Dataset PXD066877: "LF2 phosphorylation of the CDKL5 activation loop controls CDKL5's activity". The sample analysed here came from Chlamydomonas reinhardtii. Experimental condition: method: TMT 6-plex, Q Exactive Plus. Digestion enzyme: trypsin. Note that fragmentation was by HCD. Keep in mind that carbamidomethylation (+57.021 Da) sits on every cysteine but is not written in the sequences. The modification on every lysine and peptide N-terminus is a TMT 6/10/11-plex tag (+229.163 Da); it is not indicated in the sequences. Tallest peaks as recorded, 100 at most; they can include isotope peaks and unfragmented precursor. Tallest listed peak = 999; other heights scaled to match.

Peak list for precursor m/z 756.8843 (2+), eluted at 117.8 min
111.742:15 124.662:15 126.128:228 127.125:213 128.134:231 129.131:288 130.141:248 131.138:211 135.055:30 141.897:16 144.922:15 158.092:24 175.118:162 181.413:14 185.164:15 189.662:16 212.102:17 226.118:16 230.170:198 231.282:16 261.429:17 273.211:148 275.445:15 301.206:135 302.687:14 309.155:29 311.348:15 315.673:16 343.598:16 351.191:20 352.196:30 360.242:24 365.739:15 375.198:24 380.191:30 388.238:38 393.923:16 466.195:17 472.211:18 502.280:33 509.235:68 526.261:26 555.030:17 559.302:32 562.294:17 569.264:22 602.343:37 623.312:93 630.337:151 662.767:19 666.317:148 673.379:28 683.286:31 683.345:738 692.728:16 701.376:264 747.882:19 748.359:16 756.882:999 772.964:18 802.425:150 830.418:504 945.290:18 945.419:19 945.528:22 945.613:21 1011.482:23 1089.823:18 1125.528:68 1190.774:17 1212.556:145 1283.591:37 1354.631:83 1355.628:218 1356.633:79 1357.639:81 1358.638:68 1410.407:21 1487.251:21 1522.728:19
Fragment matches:
ion	m/z
reporter ion	126.13
reporter ion	127.13
reporter ion	128.13
reporter ion	129.13
reporter ion	130.14
reporter ion	131.14
y_1-NH3	158.09
y_1	175.12
internal-PN	212.10
intact tag	230.17
a_1	273.21
b_1	301.21
internal-PPN	309.16
a_2	360.24
y_3	375.20
internal-PPNA	380.19
b_2	388.24
y_4-NH3	472.21
b_4	502.28
internal-PPNAE	509.24
b_5	559.30
y_5-NH3	569.26
a_6	602.34
b_6	630.34
y_6-NH3	666.32
a_7	673.38
y_6	683.35
b_7	701.38
prec-H2O++	747.88
prec++	756.88
a_8	802.43
b_8	830.42
y_10	1011.48
y_12	1125.53
y_13	1212.56
Rank 1: ASGGGAAEPPNAER - 99%
PTMs: only the fixed ones
Chemical formula: C59[13C]4H102N19[15N]O23
Calculated mass: 1511.7531 Da
Share of listed intensity explained: 81%
Source protein: Uncharacterized protein (CHLRE_06g310400v5, A0A2K3DRS7)
Neutral mass: 1511.754 Da
Order not fixed by the main ion series: P9-N11, A12-E13